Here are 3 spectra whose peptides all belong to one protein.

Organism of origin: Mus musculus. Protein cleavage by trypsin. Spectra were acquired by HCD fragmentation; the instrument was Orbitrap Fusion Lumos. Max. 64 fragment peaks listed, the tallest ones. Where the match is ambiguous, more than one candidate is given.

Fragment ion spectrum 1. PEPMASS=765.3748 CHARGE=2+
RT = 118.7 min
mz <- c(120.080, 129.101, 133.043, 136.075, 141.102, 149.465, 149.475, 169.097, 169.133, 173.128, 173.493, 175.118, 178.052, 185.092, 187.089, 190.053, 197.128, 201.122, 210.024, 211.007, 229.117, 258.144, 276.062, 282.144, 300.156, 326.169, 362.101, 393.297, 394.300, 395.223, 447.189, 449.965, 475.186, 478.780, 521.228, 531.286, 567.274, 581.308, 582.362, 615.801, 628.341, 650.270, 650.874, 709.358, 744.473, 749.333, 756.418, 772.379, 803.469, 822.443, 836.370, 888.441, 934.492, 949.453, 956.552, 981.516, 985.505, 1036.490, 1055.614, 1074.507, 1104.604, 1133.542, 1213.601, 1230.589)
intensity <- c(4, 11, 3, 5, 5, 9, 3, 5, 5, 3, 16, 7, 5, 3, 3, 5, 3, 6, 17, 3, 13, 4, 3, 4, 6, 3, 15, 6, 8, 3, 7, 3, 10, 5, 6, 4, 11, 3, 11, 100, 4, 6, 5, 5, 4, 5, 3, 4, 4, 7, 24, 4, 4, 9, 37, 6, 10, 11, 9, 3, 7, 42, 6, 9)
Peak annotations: 175.12: y1 +R, 521.23: y3 +WC[Carbamidomethyl], 650.27: y4 +E, 749.33: y5 +V, 836.37: y6 +S, 949.45: y7 +I, 1036.49: y8 +S, 1133.54: y9 +P, 567.27: y9 2+, 1230.59: y10 +P, 615.80: y10 2+, 229.12: b2 +ID, 300.16: b3 +A, 282.14: b3-H2O, 201.12: a2, 141.10: int(AP-CO), 169.10: int(AP), 185.09: int(PS), 133.04: immonium C(cam)
Possible peptides:
- IDAPPSISVEWC[Carbamidomethyl]R - 0.99

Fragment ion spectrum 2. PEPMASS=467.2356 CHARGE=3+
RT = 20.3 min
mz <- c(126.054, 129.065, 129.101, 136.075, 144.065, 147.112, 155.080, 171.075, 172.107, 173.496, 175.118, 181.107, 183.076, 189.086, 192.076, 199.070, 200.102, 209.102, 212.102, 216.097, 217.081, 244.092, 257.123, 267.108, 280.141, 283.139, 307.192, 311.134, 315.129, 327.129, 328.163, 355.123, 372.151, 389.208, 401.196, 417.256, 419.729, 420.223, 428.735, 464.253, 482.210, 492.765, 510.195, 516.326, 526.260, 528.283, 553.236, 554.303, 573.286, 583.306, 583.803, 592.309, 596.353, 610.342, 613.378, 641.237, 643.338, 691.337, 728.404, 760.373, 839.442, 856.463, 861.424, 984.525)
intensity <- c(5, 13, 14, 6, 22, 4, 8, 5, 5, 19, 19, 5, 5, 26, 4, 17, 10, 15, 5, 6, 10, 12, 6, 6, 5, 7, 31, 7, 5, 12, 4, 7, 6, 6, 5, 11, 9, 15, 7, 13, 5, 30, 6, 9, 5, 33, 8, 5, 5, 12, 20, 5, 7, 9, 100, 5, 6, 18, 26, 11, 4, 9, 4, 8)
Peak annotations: 175.12: y1 +R, 417.26: y3 +NK, 516.33: y4 +V, 613.38: y5 +P, 307.19: y5 2+, 728.40: y6 +D, 856.46: y7 +Q, 428.74: y7 2+, 464.25: y8 2+ +A, 984.53: y9 +G, 492.77: y9 2+, 528.28: y10 2+ +A, 592.31: y11 2+ +Q, 217.08: b2 +DT, 596.35: y5-NH3, 839.44: y7-NH3, 419.73: y7-H2O 2+, 420.22: y7-NH3 2+, 583.31: y11-H2O 2+, 583.80: y11-NH3 2+, 199.07: b2-H2O, 327.13: b3-H2O, 189.09: a2, 129.07: int(AG), 172.11: int(QA-CO), 200.10: int(QA), 216.10: int(QD-CO), 244.09: int(QD), 257.12: int(QAG), 315.13: int(AQD), 328.16: int(QAGA), 372.15: int(GAQD)
Possible peptides:
- DTQAGAQDPVNKR - 0.99

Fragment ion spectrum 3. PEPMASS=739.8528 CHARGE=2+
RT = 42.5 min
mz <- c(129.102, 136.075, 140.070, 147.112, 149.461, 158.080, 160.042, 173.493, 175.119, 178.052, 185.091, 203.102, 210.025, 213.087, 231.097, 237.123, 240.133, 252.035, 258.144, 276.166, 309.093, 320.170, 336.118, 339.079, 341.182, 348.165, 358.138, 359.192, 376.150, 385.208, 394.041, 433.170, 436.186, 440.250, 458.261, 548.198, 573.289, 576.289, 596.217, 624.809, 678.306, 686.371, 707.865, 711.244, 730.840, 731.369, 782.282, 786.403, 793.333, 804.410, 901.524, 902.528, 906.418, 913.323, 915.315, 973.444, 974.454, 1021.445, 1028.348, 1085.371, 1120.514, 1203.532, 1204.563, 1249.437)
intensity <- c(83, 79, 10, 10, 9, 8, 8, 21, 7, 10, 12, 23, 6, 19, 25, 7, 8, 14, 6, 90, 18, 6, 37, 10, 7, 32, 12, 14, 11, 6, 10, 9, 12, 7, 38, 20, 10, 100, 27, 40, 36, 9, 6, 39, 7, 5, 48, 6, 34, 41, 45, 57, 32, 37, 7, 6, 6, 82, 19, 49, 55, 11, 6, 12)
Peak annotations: 175.12: y1 +R, 276.17: y2 +T, 678.31: y6, 793.33: y7 +D, 906.42: y8 +L, 1021.45: y9 +D, 1120.51: y10 +V, 624.81: y11 2+ +K, 231.10: b2 +TE, 359.19: b3 +K, 458.26: b4 +V, 573.29: b5 +D, 686.37: b6 +L, 1203.53: b11, 213.09: b2-H2O, 341.18: b3-H2O, 440.25: b4-H2O, 203.10: a2, 730.84: prec-H2O 2+
Possible peptides:
- TEKVDLDSAEDTR - 0.99

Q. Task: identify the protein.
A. DENN domain-containing protein 4C (Dennd4c, A6H8H2).